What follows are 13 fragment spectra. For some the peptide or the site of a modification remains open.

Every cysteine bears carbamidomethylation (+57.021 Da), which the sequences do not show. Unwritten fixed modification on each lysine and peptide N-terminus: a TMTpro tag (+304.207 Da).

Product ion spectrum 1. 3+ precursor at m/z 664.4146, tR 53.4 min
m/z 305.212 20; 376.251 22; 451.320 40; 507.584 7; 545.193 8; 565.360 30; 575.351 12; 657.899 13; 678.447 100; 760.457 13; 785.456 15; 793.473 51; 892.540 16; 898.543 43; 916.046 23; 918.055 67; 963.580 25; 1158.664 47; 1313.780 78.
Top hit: AAGAARIIAVDINK - 99%
Formula: C76[13C]14H157N21[15N]4O24
Backbone bonds with an ion: 8 of 13
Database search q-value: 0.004
Precursor neutral mass: 1990.222 Da
Stretches of unproven order: A2-A4, A5-I8
Assigned peaks:
451.32: y1
565.36: y2
678.45: y3
793.47: y4
892.54: y5
963.58: y6
376.25: b1
575.35: b4
1313.78: b11
785.46: b6-NH3
898.54: b7-NH3
305.21: whole tag

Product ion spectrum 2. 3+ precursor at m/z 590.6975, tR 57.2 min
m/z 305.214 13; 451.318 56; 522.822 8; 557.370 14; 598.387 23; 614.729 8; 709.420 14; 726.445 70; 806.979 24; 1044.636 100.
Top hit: RILELDQFK - 90%
Formula: C69[13C]14H138N16[15N]4O21
Backbone bonds with an ion: 3 of 8
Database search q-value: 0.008
Precursor neutral mass: 1769.071 Da
Stretches of unproven order: R1-D6
Assigned peaks:
451.32: y1
598.39: y2
726.45: y3
1044.64: b6
522.82: b6++
709.42: y3-NH3
557.37: b2-NH3
305.21: whole tag

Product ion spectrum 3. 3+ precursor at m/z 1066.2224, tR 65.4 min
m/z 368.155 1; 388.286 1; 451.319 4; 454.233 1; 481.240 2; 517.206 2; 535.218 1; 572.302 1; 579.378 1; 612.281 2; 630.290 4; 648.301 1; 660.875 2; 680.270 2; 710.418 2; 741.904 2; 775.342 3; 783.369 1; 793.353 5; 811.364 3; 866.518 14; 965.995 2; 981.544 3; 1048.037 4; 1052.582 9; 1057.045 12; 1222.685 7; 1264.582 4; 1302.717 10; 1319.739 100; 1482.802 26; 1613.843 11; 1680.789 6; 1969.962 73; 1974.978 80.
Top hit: DLYANTVLSGGSTMYPGIADRMQK - 90%
Formula: C127[13C]14H228N32[15N]4O43S2
Backbone bonds with an ion: 10 of 23
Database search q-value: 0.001
Precursor neutral mass: 3195.645 Da
Stretches of unproven order: D1-T13, G17-I18
Assigned peaks:
451.32: y1
579.38: y2
710.42: y3
866.52: y4
981.54: y5
1052.58: y6
1222.69: y8
1319.74: y9
741.90: y10++
1613.84: y11
1974.98: b16
1302.72: y9-NH3

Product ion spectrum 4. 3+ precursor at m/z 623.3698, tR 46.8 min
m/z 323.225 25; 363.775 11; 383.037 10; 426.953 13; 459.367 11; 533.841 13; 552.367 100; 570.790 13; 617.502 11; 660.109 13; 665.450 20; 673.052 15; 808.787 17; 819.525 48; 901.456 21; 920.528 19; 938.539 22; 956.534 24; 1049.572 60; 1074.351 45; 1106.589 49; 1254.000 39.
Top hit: RAMSGLEGPLTK - 90%
Formula: C69[13C]14H144N18[15N]4O23S
Backbone bonds with an ion: 5 of 11
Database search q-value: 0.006
Precursor neutral mass: 1867.088 Da
Stretches of unproven order: R1-L6, T11-K12
Assigned peaks:
552.37: y2
665.45: y3
819.53: y5
920.53: b6
1049.57: b7
1106.59: b8

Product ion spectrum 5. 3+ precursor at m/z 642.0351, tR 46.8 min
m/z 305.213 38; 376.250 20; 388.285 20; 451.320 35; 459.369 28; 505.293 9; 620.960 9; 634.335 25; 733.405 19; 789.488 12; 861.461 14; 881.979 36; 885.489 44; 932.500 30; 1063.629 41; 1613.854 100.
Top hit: AEEVQAWAQRK - 99%
Formula: C73[13C]14H140N20[15N]4O24
Backbone bonds with an ion: 7 of 10
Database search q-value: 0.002
Precursor neutral mass: 1923.083 Da
Stretches of unproven order: W7-R10
Assigned peaks:
451.32: y1
1063.63: y6
376.25: b1
505.29: b2
634.34: b3
733.41: b4
861.46: b5
932.50: b6
789.49: y4-NH3
305.21: whole tag

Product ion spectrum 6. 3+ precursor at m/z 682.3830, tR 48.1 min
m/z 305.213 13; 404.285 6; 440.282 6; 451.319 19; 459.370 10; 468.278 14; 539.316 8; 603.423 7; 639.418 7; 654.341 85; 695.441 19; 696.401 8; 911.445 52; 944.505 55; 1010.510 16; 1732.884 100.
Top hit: YADQEVPRSPFK - 99%
Formula: C81[13C]14H147N19[15N]4O26
Backbone bonds with an ion: 7 of 11
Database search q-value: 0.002
Precursor neutral mass: 2044.127 Da
Stretches of unproven order: Q4-E5, P7-S9, P10-F11
Assigned peaks:
451.32: y1
695.44: y3
696.40: y9++
468.28: b1
539.32: b2
654.34: b3
911.45: b5
1010.51: b6
440.28: a1
305.21: whole tag

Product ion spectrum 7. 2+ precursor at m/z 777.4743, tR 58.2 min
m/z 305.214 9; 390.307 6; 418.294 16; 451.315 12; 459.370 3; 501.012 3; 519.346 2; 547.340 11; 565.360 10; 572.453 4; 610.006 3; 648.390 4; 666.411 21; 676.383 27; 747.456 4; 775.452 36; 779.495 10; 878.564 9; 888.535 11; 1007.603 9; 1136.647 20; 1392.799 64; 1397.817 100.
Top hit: LEEVLTNK - 99%
Formula: C57[13C]14H122N12[15N]4O21
Backbone bonds with an ion: 7 of 7
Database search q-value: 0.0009
Precursor neutral mass: 1552.934 Da
Stretches of unproven order: none
Assigned peaks:
451.32: y1
565.36: y2
666.41: y3
779.50: y4
878.56: y5
1007.60: y6
1136.65: y7
418.29: b1
547.34: b2
676.38: b3
775.45: b4
888.54: b5
390.31: a1
519.35: a2
648.39: a3
747.46: a4
305.21: whole tag

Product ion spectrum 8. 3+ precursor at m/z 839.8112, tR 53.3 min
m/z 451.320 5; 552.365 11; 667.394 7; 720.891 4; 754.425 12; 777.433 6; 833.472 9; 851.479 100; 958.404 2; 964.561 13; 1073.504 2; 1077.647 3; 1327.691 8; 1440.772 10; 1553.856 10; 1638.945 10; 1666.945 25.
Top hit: TRTFNTSTGGLLLPSDTK - 90%
Formula: C98[13C]14H187N25[15N]4O35
Backbone bonds with an ion: 8 of 17
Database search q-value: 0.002
Precursor neutral mass: 2516.412 Da
Stretches of unproven order: T1-G10
Assigned peaks:
451.32: y1
552.37: y2
667.39: y3
754.43: y4
851.48: y5
964.56: y6
1077.65: y7
1327.69: b10
1440.77: b11
720.89: b11++
1553.86: b12
777.43: b12++
1666.95: b13
833.47: y5-H2O
1638.95: a13

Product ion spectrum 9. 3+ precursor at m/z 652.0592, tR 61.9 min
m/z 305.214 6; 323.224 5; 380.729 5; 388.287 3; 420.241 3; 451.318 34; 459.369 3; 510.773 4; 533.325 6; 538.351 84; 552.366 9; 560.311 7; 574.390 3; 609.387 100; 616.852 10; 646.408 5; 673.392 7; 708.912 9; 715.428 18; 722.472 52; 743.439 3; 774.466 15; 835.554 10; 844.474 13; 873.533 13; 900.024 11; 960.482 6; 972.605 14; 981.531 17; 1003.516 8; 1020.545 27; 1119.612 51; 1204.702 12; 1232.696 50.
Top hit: VRAEMEVLLASK - 99%
Formula: C74[13C]14H154N18[15N]4O24S
Backbone bonds with an ion: 6 of 11
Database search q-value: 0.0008
Precursor neutral mass: 1953.156 Da
Stretches of unproven order: V1-E6
Assigned peaks:
451.32: y1
538.35: y2
609.39: y3
722.47: y4
835.55: y5
1020.55: b6
510.77: b6++
1119.61: b7
560.31: b7++
1232.70: b8
616.85: b8++
673.39: b9++
708.91: b10++
743.44: b4-NH3
1003.52: b6-NH3
1204.70: a8
305.21: whole tag
Likely interfering peptide: DLIQVVHEYTK [z=3] - b2 533.33, y2 552.37, b3 646.41, y3 715.43, b4 774.47, y4 844.47, b5 873.53, b6 972.61, y5 981.53

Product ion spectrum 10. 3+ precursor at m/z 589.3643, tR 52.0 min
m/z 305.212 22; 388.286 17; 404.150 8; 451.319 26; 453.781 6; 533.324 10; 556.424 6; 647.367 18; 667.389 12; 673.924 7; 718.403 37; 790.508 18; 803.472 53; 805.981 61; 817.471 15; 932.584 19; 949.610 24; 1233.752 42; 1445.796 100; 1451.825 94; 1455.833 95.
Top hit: DINAVAASLRK - 99%
Formula: C65[13C]14H138N18[15N]4O22
Backbone bonds with an ion: 6 of 10
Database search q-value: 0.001
Precursor neutral mass: 1765.071 Da
Stretches of unproven order: A6-R10
Assigned peaks:
451.32: y1
949.61: y6
1233.75: y9
673.92: y10++
533.32: b2
647.37: b3
718.40: b4
817.47: b5
790.51: y4-NH3
932.58: y6-NH3
305.21: whole tag

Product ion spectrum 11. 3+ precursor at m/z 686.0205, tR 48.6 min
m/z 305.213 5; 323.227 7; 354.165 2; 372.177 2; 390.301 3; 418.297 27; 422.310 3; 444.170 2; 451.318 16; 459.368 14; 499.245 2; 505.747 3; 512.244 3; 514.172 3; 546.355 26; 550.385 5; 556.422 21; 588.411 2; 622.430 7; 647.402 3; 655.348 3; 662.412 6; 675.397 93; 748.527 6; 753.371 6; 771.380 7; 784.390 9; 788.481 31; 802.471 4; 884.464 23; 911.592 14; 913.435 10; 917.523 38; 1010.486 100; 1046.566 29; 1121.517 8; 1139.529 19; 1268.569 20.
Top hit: IQELEEPEERHTEL - 99%
Formula: C82[13C]7H143N21[15N]2O32
Backbone bonds with an ion: 10 of 13
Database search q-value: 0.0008
Precursor neutral mass: 2055.040 Da
Stretches of unproven order: H11-L14
Assigned peaks:
499.25: y4
655.35: y5
784.39: y6
913.44: y7
1010.49: y8
505.75: y8++
1139.53: y9
1268.57: y10
418.30: b1
546.36: b2
675.40: b3
788.48: b4
917.52: b5
1046.57: b6
1121.52: y9-H2O
390.30: a1
647.40: a3
354.17: int(ELE-H2O)
372.18: int(ELE)
512.24: int(PEER)
305.21: whole tag

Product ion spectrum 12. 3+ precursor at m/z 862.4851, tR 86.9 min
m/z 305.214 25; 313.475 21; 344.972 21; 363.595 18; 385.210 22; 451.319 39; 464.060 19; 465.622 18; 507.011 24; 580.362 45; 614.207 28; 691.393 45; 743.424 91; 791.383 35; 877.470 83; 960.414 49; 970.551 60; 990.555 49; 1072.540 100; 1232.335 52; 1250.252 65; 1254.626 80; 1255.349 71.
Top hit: GTDLWLGVDALGLNIYEK - 90%
Formula: C107[13C]14H191N23[15N]4O34
Backbone bonds with an ion: 7 of 17
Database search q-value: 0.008
Precursor neutral mass: 2584.433 Da
Stretches of unproven order: G1-L4, G7-L13, N14-I15
Assigned peaks:
451.32: y1
580.36: y2
743.42: y3
970.55: y5
691.39: b4
877.47: b5
990.56: b6
385.21: int(LGVD)
305.21: whole tag

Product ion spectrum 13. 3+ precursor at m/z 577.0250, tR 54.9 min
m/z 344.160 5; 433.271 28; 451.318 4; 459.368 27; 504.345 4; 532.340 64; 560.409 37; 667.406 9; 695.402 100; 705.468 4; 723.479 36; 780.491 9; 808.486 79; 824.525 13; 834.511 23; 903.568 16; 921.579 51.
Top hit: NILYLLHQRVR - 35%
Precursor neutral mass: 1728.053 Da
Assigned peaks:
695.40: y5
532.34: b2
808.49: b4
921.58: b5
903.57: b5-H2O
504.35: a2
780.49: a4

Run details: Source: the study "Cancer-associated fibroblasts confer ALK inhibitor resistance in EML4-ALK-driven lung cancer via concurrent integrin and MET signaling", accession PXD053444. Material from Homo sapiens was analysed. The protease here was trypsin. Instrument: Q Exactive.